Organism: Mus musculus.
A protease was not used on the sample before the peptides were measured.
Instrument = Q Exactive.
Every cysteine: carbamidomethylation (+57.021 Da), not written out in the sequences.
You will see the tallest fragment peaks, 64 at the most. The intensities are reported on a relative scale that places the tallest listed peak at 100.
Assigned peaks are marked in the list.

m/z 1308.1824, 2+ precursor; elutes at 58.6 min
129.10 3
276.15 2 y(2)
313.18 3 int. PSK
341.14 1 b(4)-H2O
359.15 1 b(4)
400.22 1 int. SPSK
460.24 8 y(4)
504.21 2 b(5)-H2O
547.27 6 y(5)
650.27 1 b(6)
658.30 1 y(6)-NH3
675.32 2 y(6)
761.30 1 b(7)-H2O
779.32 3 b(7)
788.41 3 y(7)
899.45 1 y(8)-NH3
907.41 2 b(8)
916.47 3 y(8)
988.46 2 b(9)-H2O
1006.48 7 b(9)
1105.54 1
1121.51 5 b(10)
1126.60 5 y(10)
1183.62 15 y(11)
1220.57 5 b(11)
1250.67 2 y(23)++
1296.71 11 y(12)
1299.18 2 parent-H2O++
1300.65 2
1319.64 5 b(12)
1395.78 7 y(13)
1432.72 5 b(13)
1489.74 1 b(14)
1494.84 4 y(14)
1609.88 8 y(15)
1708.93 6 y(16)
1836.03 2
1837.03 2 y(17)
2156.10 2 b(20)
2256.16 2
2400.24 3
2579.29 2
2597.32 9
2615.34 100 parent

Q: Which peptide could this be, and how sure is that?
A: DVGSYQEKVDVVLGPIQLQSPSKE [0.99]

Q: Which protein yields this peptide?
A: Scavenger receptor cysteine-rich domain-containing protein DMBT1 (Dmbt1, Q60997), residues 2003 to 2026.

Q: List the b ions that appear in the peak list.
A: b4, b6, b7, b8, b9, b10, b11, b12, b13, b14 and b20.

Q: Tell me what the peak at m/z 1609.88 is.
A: The signal at m/z 1609.88 is annotated y(15): the last 15 residues (DVVLGPIQLQSPSKE), charge 1+.

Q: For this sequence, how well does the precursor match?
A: A theoretical m/z of 1308.1818 puts the error at +0.5 ppm.